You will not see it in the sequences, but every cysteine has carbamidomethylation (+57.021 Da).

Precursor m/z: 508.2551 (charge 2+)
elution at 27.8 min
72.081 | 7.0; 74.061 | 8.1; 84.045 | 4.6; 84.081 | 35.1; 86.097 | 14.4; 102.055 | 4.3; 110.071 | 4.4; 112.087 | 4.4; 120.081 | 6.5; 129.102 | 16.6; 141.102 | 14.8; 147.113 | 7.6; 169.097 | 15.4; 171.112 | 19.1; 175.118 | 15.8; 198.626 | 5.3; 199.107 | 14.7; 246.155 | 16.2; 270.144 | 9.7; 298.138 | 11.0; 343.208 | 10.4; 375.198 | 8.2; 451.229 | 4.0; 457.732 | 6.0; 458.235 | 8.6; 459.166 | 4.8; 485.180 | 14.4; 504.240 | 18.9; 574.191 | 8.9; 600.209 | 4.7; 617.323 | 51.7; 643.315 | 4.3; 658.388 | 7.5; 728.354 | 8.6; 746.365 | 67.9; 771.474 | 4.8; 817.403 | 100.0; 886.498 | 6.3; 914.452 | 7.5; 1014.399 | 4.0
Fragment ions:
* 817.403 = y7
* 746.365 = y6
* 617.323 = y5
* 171.112 = a2
* 504.240 = y4
* 246.155 = y2
* 175.118 = y1
* 169.097 = int PA
* 141.102 = int PA-CO
* 199.107 = b2
* 86.097 = imm(L/I)
* 298.138 = int PAE
* 270.144 = b3
* 728.354 = y6-H2O
* 375.198 = y3
* 74.061 = a1
* 914.452 = y8
* 457.732 = y8^2
* 84.045 = imm(E-H2O)
* 112.087 = imm(R-NH3)
* 102.055 = imm(E)
Candidates, best first: {"TPAELEEAR": 0.99}
PTMs: none
Formula: C42H70N12O17
Monoisotopic mass: 1014.4982 Da
Precursor mass error: -2.5 ppm
Matched intensity: 72%
Cleavages seen: 8 of 8
Source protein: Sidoreflexin (A0A5K4EZF7)
Residues: 45-53
Observed mass: 1014.496 Da

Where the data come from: The analysed material came from Schistosoma mansoni. Sample conditions: material: esophageal fragment of adult worm; time: adult, 45 days after mouse infection. The proteins had been digested by trypsin. Mass spectrometer used: Q Exactive HF.